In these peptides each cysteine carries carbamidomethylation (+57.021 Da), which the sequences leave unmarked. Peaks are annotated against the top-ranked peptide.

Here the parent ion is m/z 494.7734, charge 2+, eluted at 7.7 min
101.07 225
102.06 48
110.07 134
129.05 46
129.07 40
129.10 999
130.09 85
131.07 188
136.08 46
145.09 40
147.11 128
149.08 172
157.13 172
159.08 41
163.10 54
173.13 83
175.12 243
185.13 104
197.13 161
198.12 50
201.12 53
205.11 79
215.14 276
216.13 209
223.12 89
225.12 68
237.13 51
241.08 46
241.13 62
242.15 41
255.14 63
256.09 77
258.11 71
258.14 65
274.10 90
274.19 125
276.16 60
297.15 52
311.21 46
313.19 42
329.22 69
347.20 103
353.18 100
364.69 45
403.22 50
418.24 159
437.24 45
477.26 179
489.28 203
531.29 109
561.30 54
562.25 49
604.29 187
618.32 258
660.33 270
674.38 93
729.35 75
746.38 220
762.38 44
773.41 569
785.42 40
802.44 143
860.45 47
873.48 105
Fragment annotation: imm(Q) 101.07 | imm(E) 102.06 | y1+ 175.12 | b2-H2O+ 198.12 | b2+ 216.13 | y2+ 274.19 | b3-H2O+ 311.21 | b3+ 329.22 | y4+ 531.29 | y5+ 660.33 | y6+ 773.41
Top hit: SKLEQEVR
Est. probability: 0.99
Calculated monoisotopic mass: 987.5349 Da; Cleavages seen: 5 of 7; Protein's organism: Mus musculus; Precursor neutral mass: 987.532 Da
Apparently also in the isolation window: LAQIREEK (2+), giving y1+ 147.11 | b2+ 185.13 | b3+ 313.19 | y4+ 561.30 | y5+ 674.38 | y6+ 802.44 | y7+ 873.48

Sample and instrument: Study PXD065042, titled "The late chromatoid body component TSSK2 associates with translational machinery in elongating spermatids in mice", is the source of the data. Derived from Mus musculus. Recorded for this sample: strain: C57BL/6; material: testis lysate; treatment: anti-TSSK2 immunoprecipitation; extract: co-immunoprecipitation on Protein G beads. The protein sample was treated with trypsin for digestion. The instrument in this experiment was Q Exactive HF; ions were fragmented by HCD.